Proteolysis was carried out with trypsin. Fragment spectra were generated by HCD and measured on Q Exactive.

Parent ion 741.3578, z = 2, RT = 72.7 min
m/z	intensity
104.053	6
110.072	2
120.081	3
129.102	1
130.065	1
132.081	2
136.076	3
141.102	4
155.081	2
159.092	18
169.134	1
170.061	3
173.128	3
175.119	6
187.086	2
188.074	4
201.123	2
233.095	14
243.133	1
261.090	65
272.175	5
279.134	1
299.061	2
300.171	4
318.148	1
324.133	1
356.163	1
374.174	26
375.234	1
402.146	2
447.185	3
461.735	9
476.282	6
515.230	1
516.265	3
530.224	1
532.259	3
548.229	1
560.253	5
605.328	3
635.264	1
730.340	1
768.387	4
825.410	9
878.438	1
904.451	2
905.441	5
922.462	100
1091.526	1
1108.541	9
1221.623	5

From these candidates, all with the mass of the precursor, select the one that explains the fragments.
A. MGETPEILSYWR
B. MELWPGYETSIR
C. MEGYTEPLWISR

Candidate B. Count the b and y ions that match: 1 for A, 13 for B and 4 for C.

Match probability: 99%
Matched peaks: 175.119 -> y_1 | 375.234 -> y_3 | 476.282 -> y_4 | 605.328 -> y_5 | 768.387 -> y_6 | 825.410 -> y_7 | 922.462 -> y_8 | 461.735 -> y_8++ | 1108.541 -> y_9 | 1221.623 -> y_10 | 261.090 -> b_2 | 374.174 -> b_3 | 560.253 -> b_4 | 904.451 -> y_8-H2O | 905.441 -> y_8-NH3 | 356.163 -> b_3-H2O | 233.095 -> a_2 | 532.259 -> a_4 | 155.081 -> internal PG | 173.128 -> internal SI-CO | 201.123 -> internal SI | 243.133 -> internal EL | 272.175 -> internal LW-CO | 300.171 -> internal LW | 447.185 -> internal PGYE | 635.264 -> internal PGYETS | 104.053 -> immonium M | 136.076 -> immonium Y | 159.092 -> immonium W